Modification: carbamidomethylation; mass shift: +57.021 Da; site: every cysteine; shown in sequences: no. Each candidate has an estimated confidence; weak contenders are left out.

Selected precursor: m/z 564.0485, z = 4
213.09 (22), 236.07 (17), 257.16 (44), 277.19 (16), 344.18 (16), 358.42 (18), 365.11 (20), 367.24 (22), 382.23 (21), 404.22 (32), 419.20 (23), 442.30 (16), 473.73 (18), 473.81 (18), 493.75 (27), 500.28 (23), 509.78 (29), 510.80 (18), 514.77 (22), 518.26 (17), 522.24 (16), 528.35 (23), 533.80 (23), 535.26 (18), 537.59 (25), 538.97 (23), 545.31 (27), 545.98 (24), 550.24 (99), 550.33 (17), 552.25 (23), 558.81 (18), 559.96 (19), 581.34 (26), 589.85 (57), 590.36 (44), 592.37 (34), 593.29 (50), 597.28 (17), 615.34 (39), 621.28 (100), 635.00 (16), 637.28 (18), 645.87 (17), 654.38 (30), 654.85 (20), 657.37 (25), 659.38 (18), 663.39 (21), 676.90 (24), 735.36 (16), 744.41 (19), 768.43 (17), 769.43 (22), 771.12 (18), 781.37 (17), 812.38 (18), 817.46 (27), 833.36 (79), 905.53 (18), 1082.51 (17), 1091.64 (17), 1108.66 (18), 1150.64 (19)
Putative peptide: DRFMAPDIEAAHRLLLEQK
Match confidence: probable
Modifications: none
Calculated mass: 2252.1736 Da
Precursor error: -3.8 ppm
Bonds covered: 8 of 18
Protein match: Histidine ammonia-lyase (HAL, P42357)
Location: 593-611
Organism: Homo sapiens
Fragment assignments:
  404.22 y3
  589.85 y10(2+)
  654.38 y11(2+)
  768.43 y13(2+)
  419.20 b3
  550.24 b4
  621.28 b5
  833.36 b7
  473.73 b8(2+)
  257.16 y2-18
  500.28 y4-17
  581.34 y10-17(2+)
  645.87 y11-17(2+)
  593.29 a5
  597.28 int(PDIEAA)

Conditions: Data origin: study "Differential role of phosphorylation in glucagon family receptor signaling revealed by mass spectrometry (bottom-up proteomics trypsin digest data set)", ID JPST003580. Origin (species): Homo sapiens. The digesting enzyme was trypsin.